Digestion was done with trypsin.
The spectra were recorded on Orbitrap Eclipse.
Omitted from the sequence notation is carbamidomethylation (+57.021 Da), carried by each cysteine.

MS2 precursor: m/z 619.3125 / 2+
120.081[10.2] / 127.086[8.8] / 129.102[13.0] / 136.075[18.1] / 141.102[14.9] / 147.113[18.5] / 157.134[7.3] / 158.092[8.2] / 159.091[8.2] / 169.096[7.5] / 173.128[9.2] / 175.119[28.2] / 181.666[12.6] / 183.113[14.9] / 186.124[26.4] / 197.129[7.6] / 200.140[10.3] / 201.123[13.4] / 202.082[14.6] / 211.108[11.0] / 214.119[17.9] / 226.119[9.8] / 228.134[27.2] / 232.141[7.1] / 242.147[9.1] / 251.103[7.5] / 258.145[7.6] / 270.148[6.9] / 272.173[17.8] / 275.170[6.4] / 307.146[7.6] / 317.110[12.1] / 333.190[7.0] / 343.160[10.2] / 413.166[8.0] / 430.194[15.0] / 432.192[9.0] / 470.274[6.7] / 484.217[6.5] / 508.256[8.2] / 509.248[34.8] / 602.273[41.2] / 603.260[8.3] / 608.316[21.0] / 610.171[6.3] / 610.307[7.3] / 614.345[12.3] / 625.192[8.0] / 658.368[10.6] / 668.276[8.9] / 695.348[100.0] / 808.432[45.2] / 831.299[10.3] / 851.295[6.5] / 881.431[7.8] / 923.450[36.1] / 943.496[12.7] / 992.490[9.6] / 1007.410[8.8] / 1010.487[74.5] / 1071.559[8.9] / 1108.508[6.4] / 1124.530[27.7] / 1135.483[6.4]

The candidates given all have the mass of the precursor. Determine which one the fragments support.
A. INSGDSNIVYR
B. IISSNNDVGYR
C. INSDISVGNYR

Answer: C
Matching the b and y ions to the spectrum gives 5 for A, 2 for B and 10 for C.

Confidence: 0.99
Peaks accounted for:
imm Y: 136.075
y1-NH3+: 158.092
internal-IS-CO: 173.128
y1+: 175.119
internal-IS-H2O: 183.113
a2+: 200.140
internal-IS: 201.123
internal-NS: 202.082
b2-NH3+: 211.108
b2+: 228.134
internal-NSD: 317.110
b4-NH3+: 413.166
b4+: 430.194
y4+: 509.248
y5+: 608.316
parent-H2O++: 610.307
y6+: 695.348
y7+: 808.432
y8+: 923.450
y9-H2O+: 992.490
y9+: 1010.487
y10+: 1124.530